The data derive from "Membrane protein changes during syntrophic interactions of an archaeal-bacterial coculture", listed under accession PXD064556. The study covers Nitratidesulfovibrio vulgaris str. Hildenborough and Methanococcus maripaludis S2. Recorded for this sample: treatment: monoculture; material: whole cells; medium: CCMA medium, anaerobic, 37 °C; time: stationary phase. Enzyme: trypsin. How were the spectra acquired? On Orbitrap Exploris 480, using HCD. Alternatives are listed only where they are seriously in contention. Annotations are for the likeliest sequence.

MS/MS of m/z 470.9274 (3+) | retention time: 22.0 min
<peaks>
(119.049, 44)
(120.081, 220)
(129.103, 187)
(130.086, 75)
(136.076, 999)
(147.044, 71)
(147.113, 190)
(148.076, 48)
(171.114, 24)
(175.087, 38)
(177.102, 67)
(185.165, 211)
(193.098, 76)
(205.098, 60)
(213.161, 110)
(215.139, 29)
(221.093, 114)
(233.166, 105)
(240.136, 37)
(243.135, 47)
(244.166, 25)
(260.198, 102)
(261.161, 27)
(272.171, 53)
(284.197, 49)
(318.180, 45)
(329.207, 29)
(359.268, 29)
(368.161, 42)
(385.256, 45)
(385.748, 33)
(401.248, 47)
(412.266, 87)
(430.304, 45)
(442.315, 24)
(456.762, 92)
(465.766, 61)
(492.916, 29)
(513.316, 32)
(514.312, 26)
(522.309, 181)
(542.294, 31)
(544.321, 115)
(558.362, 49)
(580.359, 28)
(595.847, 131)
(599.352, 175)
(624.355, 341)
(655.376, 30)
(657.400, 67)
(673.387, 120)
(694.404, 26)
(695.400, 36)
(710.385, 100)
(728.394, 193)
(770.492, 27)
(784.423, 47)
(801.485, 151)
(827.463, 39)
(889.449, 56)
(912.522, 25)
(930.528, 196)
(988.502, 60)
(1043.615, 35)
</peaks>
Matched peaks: [(136.076, "imm Y"), (624.355, "y11++"), (120.081, "imm F"), (185.165, "VI-CO internal"), (930.528, "y8"), (147.113, "y1"), (129.103, "y1-H2O"), (522.309, "y9++"), (801.485, "y7"), (595.847, "y10++"), (673.387, "y6"), (221.093, "b2"), (213.161, "VI internal"), (233.166, "FI-CO internal"), (260.198, "y2"), (456.762, "y8-H2O++"), (193.098, "a2"), (130.086, "y1-NH3"), (177.102, "GF-CO internal"), (465.766, "y8++"), (205.098, "GF internal"), (284.197, "AVI internal"), (558.362, "y5"), (243.135, "IE internal"), (401.248, "y7++"), (318.180, "GFI internal"), (430.304, "y4"), (368.161, "b3"), (1043.615, "y9"), (655.376, "y6-H2O"), (359.268, "y3"), (215.139, "IE-CO internal"), (261.161, "FI internal"), (912.522, "y8-H2O"), (171.114, "AV internal")]
Candidate: YGFIEKDQAVIK (0.99)
Mods: none; Elemental formula: C66H103N15O19; Theoretical neutral mass: 1409.7555 Da; Mass error: +3.5 ppm; Bond coverage: 11 of 11; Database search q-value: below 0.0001; Source protein: FIST N domain protein (MMP1305, Q6LXP4); Observed mass: 1409.760 Da